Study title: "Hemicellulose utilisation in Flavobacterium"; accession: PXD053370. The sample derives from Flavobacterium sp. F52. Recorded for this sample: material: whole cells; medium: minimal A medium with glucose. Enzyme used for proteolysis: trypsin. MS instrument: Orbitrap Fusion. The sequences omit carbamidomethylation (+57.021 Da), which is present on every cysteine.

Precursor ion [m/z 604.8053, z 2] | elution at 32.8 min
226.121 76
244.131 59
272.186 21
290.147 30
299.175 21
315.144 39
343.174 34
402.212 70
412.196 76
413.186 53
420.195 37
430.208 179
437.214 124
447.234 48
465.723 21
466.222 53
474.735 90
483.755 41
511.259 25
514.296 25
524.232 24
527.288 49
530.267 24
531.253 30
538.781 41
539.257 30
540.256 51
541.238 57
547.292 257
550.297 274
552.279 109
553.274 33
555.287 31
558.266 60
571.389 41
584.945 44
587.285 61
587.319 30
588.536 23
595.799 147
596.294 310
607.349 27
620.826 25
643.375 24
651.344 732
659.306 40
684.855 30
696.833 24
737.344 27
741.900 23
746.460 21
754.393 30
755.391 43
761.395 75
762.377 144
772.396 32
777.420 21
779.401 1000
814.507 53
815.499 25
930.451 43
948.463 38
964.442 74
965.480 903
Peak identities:
226.121	b2-H2O
244.131	b2
290.147	y2
315.144	internal WQ
402.212	a3
412.196	b3-H2O
430.208	b3
437.214	y3
474.735	y7-NH3++
530.267	a4
538.781	y8-NH3++
540.256	b4-H2O
541.238	b4-NH3
547.292	y8++
550.297	y4
558.266	b4
595.799	precursor-H2O++
596.294	precursor-NH3++
651.344	y5
659.306	b5
754.393	b6-H2O
761.395	y6-H2O
762.377	y6-NH3
772.396	b6
779.401	y6
948.463	y7-NH3
965.480	y7
Peptide matches:
- DKWQTLFDR	almost certain
Error: -2.1 ppm; Bonds covered: 7 of 8; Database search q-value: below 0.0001